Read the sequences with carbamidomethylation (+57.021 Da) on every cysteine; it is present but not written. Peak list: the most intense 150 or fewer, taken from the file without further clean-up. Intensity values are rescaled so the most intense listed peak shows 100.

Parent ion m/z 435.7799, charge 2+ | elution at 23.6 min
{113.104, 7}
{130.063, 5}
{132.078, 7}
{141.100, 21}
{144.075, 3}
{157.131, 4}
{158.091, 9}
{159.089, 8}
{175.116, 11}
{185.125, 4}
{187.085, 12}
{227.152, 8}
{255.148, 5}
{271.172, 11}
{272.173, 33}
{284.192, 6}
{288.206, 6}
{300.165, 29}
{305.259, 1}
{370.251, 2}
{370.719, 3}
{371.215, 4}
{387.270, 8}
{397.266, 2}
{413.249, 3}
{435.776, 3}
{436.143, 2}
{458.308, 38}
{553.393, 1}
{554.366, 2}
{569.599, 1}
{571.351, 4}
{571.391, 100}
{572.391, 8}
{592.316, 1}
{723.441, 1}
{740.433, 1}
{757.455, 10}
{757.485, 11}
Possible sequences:
  LWLAVLR, 98%
Theoretical neutral mass: 869.5487 Da
Share of listed intensity explained: 71%
Cleavages seen: 6 of 6
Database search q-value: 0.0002
Neutral mass: 869.545 Da
Stretches of unproven order: none
Annotated peaks: 175.116 (y1), 288.206 (y2), 387.270 (y3), 458.308 (y4), 571.391 (y5), 757.485 (y6), 300.165 (b2), 413.249 (b3), 158.091 (y1-NH3), 271.172 (y2-NH3), 370.251 (y3-NH3), 554.366 (y5-NH3), 740.433 (y6-NH3), 370.719 (y6-NH3^2), 272.173 (a2), 159.089 (imm(W)), 572.391 (y5 iso1)

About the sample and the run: Sample conditions: organism: Mycobacterium bovis BCG; medium: Sauton medium; extract: SDS-PAGE gel band, in-gel trypsin digest. Protein digestion was performed with trypsin. The experiment used TripleTOF 5600 as its mass spectrometer.